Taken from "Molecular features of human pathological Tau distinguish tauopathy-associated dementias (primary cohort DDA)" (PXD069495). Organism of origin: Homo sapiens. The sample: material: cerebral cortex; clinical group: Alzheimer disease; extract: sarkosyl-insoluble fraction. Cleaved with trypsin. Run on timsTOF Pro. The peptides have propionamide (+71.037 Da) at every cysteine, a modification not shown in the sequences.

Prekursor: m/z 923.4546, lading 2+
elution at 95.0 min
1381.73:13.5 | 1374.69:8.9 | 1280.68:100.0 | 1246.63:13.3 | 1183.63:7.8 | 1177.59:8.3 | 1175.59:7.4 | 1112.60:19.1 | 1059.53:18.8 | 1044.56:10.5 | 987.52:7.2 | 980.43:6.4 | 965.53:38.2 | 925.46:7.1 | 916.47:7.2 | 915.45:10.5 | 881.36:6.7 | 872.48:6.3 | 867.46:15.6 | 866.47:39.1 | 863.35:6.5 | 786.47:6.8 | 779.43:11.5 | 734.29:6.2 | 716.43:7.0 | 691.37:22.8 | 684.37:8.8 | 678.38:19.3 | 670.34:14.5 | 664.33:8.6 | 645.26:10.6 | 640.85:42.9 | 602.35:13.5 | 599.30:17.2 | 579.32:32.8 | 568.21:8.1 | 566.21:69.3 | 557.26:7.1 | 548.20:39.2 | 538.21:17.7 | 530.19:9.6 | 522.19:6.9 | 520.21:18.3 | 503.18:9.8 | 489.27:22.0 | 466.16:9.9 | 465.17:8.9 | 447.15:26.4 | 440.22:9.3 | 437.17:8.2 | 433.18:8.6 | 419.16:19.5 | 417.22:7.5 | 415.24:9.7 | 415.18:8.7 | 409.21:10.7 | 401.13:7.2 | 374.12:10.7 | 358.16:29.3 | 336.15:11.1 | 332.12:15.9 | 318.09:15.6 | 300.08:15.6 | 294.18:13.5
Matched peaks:
ion	m/z
y2	294.18
y3	409.21
y5	579.32
y6	678.38
y7	779.43
y8	866.47
y9	965.53
y10	1112.60
y11	1183.63
y12	1280.68
y12 2+	640.85
y13	1381.73
y13 2+	691.37
b3	318.09
b4	465.17
b5	566.21
b7	734.29
b8	881.36
b9	980.43
b3-H2O	300.08
b4-H2O	447.15
b5-H2O	548.20
b6-H2O	645.26
b8-H2O	863.35
a4	437.17
a5	538.21
int SFT	336.15
int FTPA	417.22
Peptide candidates:
  DDSFTPAFVSTVGIDFK (prob. 0.99)
PTMs: none | Monoisotopic mass: 1844.8832 Da | Mass error: +6.2 ppm | Bond coverage: 12 of 16 | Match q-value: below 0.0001 | Precursor neutral mass: 1844.895 Da | Order taken from the database: D1-S3, G13-I14, F16-K17